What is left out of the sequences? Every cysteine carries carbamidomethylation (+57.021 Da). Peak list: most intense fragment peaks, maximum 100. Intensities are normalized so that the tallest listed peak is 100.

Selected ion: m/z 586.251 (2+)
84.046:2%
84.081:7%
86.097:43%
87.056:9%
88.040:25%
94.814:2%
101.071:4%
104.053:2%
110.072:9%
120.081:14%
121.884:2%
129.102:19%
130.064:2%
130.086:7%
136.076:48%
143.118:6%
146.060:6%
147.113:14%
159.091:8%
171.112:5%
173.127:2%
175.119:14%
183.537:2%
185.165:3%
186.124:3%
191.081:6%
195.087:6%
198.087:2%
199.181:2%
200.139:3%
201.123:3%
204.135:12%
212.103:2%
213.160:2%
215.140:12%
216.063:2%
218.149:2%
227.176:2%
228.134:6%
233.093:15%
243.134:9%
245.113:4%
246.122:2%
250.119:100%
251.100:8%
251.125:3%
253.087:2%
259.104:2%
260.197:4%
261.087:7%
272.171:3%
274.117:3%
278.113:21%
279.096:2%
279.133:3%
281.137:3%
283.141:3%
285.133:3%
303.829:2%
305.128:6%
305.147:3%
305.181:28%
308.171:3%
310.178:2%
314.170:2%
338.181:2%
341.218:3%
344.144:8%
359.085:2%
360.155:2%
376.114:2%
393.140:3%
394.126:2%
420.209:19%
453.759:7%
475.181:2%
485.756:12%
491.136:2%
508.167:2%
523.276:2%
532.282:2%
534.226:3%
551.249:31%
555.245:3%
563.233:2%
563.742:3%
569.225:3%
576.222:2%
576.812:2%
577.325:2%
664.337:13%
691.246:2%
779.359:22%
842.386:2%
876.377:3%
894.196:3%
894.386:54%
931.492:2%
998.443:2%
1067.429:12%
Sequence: NYDDIMDTGK, probability 99%
Modifications: none | Elemental formula: C48H74N12O20S | Intensity explained: 65% | Cleavages seen: 8 of 9 | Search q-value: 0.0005 | Organism: Psylliodes chrysocephalus
Marked peaks: 84.081 is imm. K-17, 86.097 is imm. L/I, 87.056 is a1, 88.040 is imm. D, 104.053 is imm. M, 129.102 is y1-18, 130.086 is y1-17, 136.076 is imm. Y, 147.113 is y1, 186.124 is y2-18, 204.135 is y2, 250.119 is a2, 251.100 is int. YD-28, 261.087 is b2-17, 278.113 is b2, 279.096 is int. YD, 305.181 is y3, 344.144 is int. DDI, 376.114 is b3-17, 393.140 is b3, 394.126 is int. YDD, 420.209 is y4, 475.181 is int. DDIM, 491.136 is b4-17, 508.167 is b4, 534.226 is y5-17, 551.249 is y5, 664.337 is y6, 779.359 is y7, 876.377 is y8-18, 894.386 is y8

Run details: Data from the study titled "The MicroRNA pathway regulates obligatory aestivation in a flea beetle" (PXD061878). The sample analysed here came from Psylliodes chrysocephalus. The digestion used trypsin. Fragmentation by HCD; spectra measured on Q Exactive.